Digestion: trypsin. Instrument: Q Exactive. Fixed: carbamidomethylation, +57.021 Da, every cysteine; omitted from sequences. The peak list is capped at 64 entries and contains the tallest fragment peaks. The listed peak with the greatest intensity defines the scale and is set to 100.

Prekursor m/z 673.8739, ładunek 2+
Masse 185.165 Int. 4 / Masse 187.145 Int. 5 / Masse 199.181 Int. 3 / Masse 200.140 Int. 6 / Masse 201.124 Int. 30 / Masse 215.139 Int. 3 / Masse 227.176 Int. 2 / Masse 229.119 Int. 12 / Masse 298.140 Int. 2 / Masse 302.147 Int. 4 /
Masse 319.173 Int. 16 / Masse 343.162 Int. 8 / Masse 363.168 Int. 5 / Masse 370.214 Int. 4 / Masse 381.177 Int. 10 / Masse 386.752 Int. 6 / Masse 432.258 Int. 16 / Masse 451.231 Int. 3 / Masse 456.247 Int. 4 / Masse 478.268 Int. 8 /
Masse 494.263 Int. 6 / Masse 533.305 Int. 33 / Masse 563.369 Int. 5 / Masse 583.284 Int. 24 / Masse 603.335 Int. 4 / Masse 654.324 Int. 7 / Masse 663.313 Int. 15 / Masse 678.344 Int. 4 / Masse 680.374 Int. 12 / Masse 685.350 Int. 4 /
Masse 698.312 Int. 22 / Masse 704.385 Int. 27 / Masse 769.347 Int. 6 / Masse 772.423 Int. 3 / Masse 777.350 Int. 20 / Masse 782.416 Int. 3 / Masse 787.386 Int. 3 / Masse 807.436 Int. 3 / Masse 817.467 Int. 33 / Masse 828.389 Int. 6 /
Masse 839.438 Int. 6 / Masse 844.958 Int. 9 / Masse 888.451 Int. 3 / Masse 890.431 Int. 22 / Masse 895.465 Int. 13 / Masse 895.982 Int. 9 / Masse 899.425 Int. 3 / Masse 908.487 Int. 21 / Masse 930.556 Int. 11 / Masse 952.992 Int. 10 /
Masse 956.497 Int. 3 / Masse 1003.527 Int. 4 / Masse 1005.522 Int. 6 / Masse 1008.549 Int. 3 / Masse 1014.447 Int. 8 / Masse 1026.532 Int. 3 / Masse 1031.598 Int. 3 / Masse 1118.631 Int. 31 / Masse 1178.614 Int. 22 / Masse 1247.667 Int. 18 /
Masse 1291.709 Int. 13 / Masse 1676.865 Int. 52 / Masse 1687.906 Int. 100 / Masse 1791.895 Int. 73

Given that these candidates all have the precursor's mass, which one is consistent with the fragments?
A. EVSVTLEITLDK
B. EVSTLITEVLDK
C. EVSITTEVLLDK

Choose B, EVSTLITEVLDK.

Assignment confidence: 0.98
Fragment annotation: a2 at 201.124; b2 at 229.119; b3-18 at 298.140; y5 at 603.335; y6 at 704.385; y7 at 817.467; y8 at 930.556; y9 at 1031.598; y10 at 1118.631